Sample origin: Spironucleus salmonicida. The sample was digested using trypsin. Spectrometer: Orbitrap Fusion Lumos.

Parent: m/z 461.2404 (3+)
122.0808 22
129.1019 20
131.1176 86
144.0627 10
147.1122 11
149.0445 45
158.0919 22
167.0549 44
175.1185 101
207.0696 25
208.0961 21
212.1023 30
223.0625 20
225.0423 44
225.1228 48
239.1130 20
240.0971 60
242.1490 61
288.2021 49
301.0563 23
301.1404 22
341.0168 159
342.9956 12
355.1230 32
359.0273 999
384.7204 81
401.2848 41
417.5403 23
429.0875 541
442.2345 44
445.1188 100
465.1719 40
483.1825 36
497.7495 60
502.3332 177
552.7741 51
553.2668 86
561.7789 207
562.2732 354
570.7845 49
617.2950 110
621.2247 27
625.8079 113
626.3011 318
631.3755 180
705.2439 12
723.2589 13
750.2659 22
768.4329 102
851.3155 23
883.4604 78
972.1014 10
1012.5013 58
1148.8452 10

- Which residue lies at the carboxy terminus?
  R, arginine.

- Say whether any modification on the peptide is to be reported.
  No reportable modification.

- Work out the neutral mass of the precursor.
  A neutral mass of 1380.699 Da follows from (m/z − 1.00728) × 3.

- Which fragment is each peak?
    158.0919 y1-NH3
  175.1185 y1
  225.1228 b2-NH3
  242.1490 b2
  288.2021 y2
  384.7204 y6^2+
  401.2848 y3
  442.2345 y7^2+
  483.1825 int DHET
  497.7495 y8-H2O^2+
  502.3332 y4
  561.7789 y9-H2O^2+
  562.2732 y9-NH3^2+
  570.7845 y9^2+
  625.8079 y10-H2O^2+
  626.3011 y10-NH3^2+
  631.3755 y5
  768.4329 y6
  883.4604 y7
  1012.5013 y8

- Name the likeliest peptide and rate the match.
  * LQQEDHETLLR: near certain

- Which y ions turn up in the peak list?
  y1, y2, y3, y4, y5, y6, y7, y8 and y9.

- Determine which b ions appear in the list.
  b2.

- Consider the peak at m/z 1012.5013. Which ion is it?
  The peak at m/z 1012.5013 is assigned to y8, which represents the last 8 residues (EDHETLLR), charge 1+.

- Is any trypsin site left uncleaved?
  No site was missed.